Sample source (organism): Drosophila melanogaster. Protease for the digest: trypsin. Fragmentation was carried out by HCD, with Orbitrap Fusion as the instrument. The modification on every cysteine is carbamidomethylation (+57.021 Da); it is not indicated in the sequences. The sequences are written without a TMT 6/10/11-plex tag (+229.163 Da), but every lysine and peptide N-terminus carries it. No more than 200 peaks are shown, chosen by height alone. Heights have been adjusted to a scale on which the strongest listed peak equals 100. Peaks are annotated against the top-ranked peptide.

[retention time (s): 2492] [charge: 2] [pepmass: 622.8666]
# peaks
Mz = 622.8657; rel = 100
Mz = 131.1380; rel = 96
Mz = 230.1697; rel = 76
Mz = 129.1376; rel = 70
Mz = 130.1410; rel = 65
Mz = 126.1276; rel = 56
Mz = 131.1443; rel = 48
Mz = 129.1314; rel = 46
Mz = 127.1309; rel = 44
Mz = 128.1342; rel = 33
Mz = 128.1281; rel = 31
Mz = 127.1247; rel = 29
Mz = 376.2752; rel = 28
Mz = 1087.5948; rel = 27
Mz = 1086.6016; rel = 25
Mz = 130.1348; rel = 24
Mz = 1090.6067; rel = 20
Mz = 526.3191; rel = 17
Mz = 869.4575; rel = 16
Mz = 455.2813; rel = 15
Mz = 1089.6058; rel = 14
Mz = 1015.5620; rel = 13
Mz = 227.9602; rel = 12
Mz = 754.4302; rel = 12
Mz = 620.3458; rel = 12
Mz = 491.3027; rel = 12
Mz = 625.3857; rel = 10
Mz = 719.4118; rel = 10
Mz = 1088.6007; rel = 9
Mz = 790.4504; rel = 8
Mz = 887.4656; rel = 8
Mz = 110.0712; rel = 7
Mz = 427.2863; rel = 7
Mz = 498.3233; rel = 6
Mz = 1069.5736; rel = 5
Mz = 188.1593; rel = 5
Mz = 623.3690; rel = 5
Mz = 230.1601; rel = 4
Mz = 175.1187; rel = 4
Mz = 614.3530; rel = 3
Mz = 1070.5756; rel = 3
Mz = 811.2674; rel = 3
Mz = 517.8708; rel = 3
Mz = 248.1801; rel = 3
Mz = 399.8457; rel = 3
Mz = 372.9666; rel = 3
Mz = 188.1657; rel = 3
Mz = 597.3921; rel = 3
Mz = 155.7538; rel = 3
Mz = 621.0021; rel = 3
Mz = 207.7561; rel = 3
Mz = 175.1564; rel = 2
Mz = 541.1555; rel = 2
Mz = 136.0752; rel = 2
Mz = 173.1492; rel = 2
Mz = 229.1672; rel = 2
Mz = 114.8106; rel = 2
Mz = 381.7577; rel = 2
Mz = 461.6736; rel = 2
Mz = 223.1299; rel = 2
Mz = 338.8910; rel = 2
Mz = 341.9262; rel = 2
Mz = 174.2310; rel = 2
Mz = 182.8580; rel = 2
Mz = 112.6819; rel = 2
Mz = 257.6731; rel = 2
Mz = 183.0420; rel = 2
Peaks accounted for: 622.8657 is p 2+, 131.1380 is reporter, 230.1697 is tag ion, 129.1376 is reporter, 130.1410 is reporter, 126.1276 is reporter, 131.1443 is reporter, 129.1314 is reporter, 127.1309 is reporter, 128.1342 is reporter, 128.1281 is reporter, 127.1247 is reporter, 376.2752 is y1, 130.1348 is reporter, 526.3191 is b3, 869.4575 is b6, 455.2813 is b2, 754.4302 is b5, 620.3458 is y3, 491.3027 is y2, 625.3857 is b4, 719.4118 is y4, 790.4504 is y5, 427.2863 is a2, 498.3233 is a3, 623.3690 is p 2+ isotope, 614.3530 is p-NH3 2+, 597.3921 is a4
Proposed peptide: PQAVEDK
Confidence in the match: almost certain, 98%
Alternatives: n/a
Error: +0.7 ppm; Matched intensity: 80%; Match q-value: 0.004; Protein: Heat shock protein 26 (Hsp26, P02517); Protein positions: 164-170; Order not shown by the fragments: P1-Q2